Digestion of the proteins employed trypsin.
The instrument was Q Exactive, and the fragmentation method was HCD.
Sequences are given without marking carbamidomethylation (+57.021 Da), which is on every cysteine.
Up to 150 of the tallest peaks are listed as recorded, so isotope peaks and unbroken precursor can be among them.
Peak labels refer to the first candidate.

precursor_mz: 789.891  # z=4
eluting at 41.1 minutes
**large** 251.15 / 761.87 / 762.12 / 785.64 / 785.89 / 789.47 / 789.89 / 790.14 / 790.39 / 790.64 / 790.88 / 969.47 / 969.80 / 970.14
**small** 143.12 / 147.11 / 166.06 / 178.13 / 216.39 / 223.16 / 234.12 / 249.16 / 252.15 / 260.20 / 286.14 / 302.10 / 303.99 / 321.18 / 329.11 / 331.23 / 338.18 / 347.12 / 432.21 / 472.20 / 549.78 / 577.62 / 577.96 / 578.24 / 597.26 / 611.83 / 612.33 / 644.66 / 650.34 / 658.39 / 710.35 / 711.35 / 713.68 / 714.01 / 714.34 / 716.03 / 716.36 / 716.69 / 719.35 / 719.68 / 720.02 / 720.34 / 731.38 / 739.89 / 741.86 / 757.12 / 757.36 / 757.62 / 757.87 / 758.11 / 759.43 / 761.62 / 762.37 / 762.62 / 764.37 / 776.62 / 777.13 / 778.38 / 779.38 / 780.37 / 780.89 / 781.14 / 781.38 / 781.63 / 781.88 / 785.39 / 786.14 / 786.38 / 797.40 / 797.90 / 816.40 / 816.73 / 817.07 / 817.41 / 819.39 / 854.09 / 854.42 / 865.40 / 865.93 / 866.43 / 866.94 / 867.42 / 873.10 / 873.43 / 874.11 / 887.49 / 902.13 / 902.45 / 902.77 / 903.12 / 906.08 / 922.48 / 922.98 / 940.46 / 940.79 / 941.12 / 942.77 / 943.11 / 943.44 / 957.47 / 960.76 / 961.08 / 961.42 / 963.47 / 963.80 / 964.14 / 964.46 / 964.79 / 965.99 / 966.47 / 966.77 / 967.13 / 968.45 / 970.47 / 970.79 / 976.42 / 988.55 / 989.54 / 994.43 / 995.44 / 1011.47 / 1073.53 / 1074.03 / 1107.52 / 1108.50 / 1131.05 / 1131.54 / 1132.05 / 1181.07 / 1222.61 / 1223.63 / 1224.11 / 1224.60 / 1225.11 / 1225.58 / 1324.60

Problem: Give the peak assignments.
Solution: y1 (147.11), a2 (223.16), b2 (251.15), b2 iso1 (252.15), y2 (260.20), y3 (331.23), b3 (338.18), int SDSG (347.12), y16³⁺ (577.62), y16³⁺ iso1 (577.96), b6 (597.26), y12²⁺ (611.83), y12²⁺ iso1 (612.33), y7 (658.39), b7 (710.35), b7 iso1 (711.35), y20³⁺ (716.03), y20³⁺ iso1 (716.36), y20³⁺ iso2 (716.69), y14-NH3²⁺ (731.38), y14²⁺ (739.89), b21³⁺ (757.36), y8 (759.43), y29⁴⁺ (761.62), y29⁴⁺ iso1 (761.87), y29⁴⁺ iso2 (762.12), y29⁴⁺ iso3 (762.37), precursor-H2O⁴⁺ (785.39), precursor-NH3⁴⁺ (785.64), precursor-NH3⁴⁺ iso1 (785.89), precursor-NH3⁴⁺ iso2 (786.14), precursor-NH3⁴⁺ iso3 (786.38), precursor⁴⁺ (789.89), precursor⁴⁺ iso1 (790.14), precursor⁴⁺ iso2 (790.39), precursor⁴⁺ iso3 (790.64), y15²⁺ (797.40), y15²⁺ iso1 (797.90), y23³⁺ (816.40), y23³⁺ iso1 (816.73), y23³⁺ iso2 (817.07), y23³⁺ iso3 (817.41), y24³⁺ (854.09), y24³⁺ iso1 (854.42), y16²⁺ (865.93), y16²⁺ iso1 (866.43), y25³⁺ (873.10), y25³⁺ iso1 (873.43), y9 (887.49), y17²⁺ (922.48), y27³⁺ (940.46), y27³⁺ iso1 (940.79), y27³⁺ iso2 (941.12), b27³⁺ (942.77), b27³⁺ iso1 (943.11), b27³⁺ iso2 (943.44), y18-NH3²⁺ (957.47), y18²⁺ (965.99), y28³⁺ (969.47), y28³⁺ iso1 (969.80), y28³⁺ iso2 (970.14), y28³⁺ iso3 (970.47), y10 (988.55), b10 (1011.47), y20²⁺ (1073.53), y20²⁺ iso1 (1074.03), y21²⁺ (1131.05), y21²⁺ iso1 (1131.54), y21²⁺ iso2 (1132.05), y23²⁺ (1224.11)

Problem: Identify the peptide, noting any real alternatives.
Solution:
#1 LHSDSGISVDSQSLHDQQPHTQTAAGQALK 0.99